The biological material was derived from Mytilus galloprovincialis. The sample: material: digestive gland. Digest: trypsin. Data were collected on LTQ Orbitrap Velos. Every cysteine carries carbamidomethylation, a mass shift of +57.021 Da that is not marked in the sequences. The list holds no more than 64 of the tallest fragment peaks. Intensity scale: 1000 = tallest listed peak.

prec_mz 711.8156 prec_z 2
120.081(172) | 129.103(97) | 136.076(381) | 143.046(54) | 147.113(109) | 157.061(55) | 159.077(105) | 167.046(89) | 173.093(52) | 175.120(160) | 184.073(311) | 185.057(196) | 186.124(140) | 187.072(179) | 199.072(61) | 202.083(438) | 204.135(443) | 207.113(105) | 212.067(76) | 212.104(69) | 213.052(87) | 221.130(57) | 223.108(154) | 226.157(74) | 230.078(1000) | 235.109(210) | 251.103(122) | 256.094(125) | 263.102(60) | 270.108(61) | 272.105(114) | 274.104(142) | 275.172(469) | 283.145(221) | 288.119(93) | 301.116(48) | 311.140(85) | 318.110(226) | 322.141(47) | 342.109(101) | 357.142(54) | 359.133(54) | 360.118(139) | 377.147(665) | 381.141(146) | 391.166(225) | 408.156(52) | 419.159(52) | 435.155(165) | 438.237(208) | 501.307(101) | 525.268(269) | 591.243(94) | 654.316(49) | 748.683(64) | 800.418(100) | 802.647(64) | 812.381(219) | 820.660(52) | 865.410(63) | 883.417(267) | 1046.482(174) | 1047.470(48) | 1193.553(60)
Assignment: NDFYATGESYAGK [99%]
Calculated monoisotopic mass: 1421.6099 Da | Precursor error: +4.7 ppm | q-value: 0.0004 | Taxon: Mytilus galloprovincialis | Order not shown by the fragments: N1-D2, T6-G7
Interpreted peaks: 230.078 b2 | 377.147 b3 | 275.172 y3 | 204.135 y2 | 202.083 a2 | 136.076 immonium Y | 525.268 y5 | 883.417 y9 | 283.145 int. FY-CO | 812.381 y8 | 235.109 int. YA | 438.237 y4 | 187.072 int. GE | 1046.482 y10 | 120.081 immonium F | 223.108 int. SY-CO | 274.104 int. GES | 186.124 y2-H2O | 360.118 b3-NH3 | 256.094 int. GES-H2O | 251.103 int. SY | 147.113 y1 | 207.113 int. YA-CO | 159.077 int. TG | 129.103 y1-H2O | 288.119 int. TGE | 213.052 b2-NH3 | 311.140 int. FY | 212.067 b2-H2O | 865.410 y9-H2O | 270.108 int. TGE-H2O | 1193.553 y11 | 263.102 int. DF | 359.133 b3-H2O | 173.093 int. AT | 654.316 y6 | 322.141 int. SYA